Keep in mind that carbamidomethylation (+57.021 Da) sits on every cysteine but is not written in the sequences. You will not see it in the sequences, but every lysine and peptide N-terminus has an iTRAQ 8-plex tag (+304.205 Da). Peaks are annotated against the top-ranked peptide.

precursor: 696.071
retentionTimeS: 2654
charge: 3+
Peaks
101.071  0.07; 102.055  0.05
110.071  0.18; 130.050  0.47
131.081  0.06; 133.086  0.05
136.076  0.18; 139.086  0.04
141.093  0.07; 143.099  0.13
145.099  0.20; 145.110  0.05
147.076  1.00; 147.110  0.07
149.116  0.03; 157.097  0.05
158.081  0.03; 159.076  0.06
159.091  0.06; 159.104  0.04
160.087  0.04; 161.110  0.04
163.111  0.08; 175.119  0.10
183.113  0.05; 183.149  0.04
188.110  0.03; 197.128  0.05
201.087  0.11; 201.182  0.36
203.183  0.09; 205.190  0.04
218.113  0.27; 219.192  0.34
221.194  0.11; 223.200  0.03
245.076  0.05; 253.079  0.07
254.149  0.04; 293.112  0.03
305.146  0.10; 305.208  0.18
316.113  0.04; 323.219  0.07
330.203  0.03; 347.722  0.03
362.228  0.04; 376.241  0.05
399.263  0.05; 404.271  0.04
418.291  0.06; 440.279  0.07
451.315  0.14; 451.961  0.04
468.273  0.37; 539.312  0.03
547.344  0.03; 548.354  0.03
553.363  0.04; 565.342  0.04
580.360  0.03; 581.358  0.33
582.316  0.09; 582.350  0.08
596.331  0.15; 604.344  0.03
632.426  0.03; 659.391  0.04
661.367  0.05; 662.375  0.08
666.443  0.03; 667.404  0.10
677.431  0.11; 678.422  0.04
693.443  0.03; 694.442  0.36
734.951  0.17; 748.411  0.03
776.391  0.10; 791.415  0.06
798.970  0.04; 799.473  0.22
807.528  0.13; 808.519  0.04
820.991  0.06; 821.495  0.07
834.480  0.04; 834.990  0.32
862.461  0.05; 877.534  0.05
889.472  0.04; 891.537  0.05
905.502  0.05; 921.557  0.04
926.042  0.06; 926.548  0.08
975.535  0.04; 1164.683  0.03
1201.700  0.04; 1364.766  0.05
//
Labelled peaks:
147.076 → y1
130.050 → y1-17
468.273 → b1
694.442 → b3
581.358 → b2
834.990 → b9^2+
218.113 → y2
799.473 → b8^2+
136.076 → Y immonium
734.951 → b7^2+
807.528 → b4
677.431 → b6^2+
201.087 → y2-17
305.146 → y3
662.375 → int. NKD
926.548 → b11-18^2+ M+1
101.071 → Q immonium
440.279 → a1
791.415 → int. NKDE
926.042 → b11-18^2+
159.076 → int. SA
131.081 → int. SA-28
102.055 → E immonium
891.537 → b10^2+
245.076 → int. DE
316.113 → int. DEA
553.363 → a2
666.443 → a3
748.411 → int. KDEA
Shortlist:
* YLLINKDEAISAQ	firm, 99%
PTMs: only the fixed ones | Theoretical neutral mass: 2085.1931 Da | Matched intensity: 51% | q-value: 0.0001 | Neutral mass: 2085.191 Da | Order taken from the database: N5-K6

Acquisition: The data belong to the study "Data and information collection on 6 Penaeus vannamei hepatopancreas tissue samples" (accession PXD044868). The sample originates from Penaeus vannamei. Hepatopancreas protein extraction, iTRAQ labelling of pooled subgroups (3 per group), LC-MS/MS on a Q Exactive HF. Recorded for this sample: material: hepatopancreas; treatment: white spot syndrome virus infection; time: 12 h post infection. The digesting enzyme was trypsin. The peptides were measured on Q Exactive HF.